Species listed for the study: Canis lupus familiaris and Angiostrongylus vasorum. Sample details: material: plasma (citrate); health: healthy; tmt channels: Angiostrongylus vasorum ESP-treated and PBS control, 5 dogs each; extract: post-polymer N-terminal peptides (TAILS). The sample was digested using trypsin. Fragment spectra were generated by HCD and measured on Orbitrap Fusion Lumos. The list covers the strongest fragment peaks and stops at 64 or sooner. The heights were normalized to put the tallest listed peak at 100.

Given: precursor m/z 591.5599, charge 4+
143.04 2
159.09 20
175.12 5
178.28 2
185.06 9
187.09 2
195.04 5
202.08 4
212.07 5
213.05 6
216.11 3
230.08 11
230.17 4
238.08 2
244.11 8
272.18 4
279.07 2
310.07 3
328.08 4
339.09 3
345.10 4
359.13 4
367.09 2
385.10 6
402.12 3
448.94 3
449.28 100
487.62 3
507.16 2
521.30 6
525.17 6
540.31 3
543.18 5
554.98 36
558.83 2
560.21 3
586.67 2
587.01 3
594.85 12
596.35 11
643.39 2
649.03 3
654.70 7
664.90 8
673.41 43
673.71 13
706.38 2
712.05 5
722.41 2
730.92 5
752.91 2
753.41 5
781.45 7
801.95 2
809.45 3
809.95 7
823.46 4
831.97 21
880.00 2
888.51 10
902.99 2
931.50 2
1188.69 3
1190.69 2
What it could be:
1) DNDGWITTDPK[TMT6plex]K[TMT6plex]QC[Carbamidomethyl]AR - 99%
Modified residues: a TMT 6/10/11-plex tag on K11, a TMT 6/10/11-plex tag on K12 and carbamidomethylation on C14 | Formula: C95[13C]8H165N27[15N]2O32S | Calculated mass: 2362.2105 Da | Mass error: -0.0 ppm | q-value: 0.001 | Observed mass: 2362.210 Da | Order taken from the database: D1-N2, P10-A15
Interpreted peaks:
143.04 2 ?
159.09 20 imm. W
175.12 5 y1
178.28 2 ?
185.06 9 ?
187.09 2 ?
195.04 5 ?
202.08 4 a2
212.07 5 b2-18
213.05 6 b2-17
216.11 3 internal GW-28
230.08 11 b2
230.17 4 tag ion
238.08 2 ?
244.11 8 internal GW
272.18 4 ?
279.07 2 ?
310.07 3 ?
328.08 4 b3-17
339.09 3 ?
345.10 4 b3
359.13 4 internal DGW
367.09 2 ?
385.10 6 b4-17
402.12 3 b4
448.94 3 ?
449.28 100 y7^3+
487.62 3 y8^3+
507.16 2 ?
521.30 6 y9^3+
525.17 6 ?
540.31 3 ?
543.18 5 ?
554.98 36 y10^3+
558.83 2 ?
560.21 3 ?
586.67 2 ?
587.01 3 ?
594.85 12 ?
596.35 11 ?
643.39 2 ?
649.03 3 ?
654.70 7 y12^3+
664.90 8 y7-17^2+
673.41 43 y7^2+
673.71 13 y13^3+
706.38 2 ?
712.05 5 y14^3+
722.41 2 y8-17^2+
730.92 5 y8^2+
752.91 2 ?
753.41 5 ?
781.45 7 y9^2+
801.95 2 ?
809.45 3 ?
809.95 7 ?
823.46 4 y10-17^2+
831.97 21 y10^2+
880.00 2 y11-17^2+
888.51 10 y11^2+
902.99 2 ?
931.50 2 ?
1188.69 3 ?
1190.69 2 ?